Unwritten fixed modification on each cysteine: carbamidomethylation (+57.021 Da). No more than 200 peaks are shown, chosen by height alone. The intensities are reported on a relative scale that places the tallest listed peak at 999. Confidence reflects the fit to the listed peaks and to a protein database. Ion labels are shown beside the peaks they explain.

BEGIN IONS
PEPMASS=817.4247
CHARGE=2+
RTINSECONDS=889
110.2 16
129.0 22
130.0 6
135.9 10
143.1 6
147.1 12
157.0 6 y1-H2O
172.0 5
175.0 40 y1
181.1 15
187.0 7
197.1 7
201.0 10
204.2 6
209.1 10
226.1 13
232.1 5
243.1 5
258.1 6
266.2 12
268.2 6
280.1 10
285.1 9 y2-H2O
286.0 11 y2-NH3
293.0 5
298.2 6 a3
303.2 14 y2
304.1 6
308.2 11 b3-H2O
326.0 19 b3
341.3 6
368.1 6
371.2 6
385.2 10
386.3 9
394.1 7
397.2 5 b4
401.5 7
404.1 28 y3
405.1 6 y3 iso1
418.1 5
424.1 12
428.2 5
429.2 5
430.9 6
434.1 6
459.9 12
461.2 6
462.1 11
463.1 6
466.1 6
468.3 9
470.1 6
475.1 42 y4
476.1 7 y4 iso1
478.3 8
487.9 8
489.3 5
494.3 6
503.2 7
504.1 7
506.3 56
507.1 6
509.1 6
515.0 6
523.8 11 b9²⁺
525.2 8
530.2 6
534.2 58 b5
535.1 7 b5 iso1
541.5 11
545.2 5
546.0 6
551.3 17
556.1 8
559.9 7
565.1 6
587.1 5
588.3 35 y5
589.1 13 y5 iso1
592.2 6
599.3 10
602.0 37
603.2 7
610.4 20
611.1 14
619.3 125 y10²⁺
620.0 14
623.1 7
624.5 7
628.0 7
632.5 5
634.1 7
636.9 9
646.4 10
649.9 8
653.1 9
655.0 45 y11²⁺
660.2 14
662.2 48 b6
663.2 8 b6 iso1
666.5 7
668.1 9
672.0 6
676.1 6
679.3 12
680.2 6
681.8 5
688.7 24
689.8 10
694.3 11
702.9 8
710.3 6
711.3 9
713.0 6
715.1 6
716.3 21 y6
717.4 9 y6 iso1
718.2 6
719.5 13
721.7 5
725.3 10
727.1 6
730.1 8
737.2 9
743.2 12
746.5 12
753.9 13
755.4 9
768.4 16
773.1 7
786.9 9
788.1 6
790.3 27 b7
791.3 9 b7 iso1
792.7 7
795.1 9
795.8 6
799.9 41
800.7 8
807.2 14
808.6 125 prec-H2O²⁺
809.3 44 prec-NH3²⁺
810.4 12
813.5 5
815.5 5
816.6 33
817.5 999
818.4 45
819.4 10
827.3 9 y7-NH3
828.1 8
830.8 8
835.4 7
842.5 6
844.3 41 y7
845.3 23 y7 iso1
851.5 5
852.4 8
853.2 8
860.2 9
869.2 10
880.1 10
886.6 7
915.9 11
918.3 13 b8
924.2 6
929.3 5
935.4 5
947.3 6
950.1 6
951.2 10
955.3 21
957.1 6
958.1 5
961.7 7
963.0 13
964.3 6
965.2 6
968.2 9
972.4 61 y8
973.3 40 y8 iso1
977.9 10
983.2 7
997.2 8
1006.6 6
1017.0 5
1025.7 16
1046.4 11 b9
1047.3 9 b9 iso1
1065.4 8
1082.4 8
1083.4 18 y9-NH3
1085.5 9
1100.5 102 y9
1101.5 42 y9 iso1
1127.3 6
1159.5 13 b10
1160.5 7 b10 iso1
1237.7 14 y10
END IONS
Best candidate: [Gln->pyro-Glu]-QTLAHQQQQLATQR
Estimated confidence: very strong
Other possibilities: none
PTMs: cyclisation to pyroglutamate on the N-terminus
Chemical formula: C68H112N24O23
Mass error: +1.0 ppm
Explained intensity: 32%
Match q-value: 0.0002
Source protein: Poly(U)-binding-splicing factor hfp (hfp, Q8T6B9)
Taxon: Drosophila melanogaster
Measured neutral mass: 1632.835 Da

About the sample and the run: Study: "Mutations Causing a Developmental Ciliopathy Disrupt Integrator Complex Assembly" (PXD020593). The study's record names Drosophila melanogaster and Homo sapiens. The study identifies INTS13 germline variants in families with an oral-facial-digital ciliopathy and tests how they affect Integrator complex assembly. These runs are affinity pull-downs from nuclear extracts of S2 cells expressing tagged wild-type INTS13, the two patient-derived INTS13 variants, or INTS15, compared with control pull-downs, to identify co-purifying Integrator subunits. The proteins underwent trypsin digestion. These spectra were measured on Orbitrap Fusion. Low-resolution MS/MS; allow 0.5 m/z on fragment masses.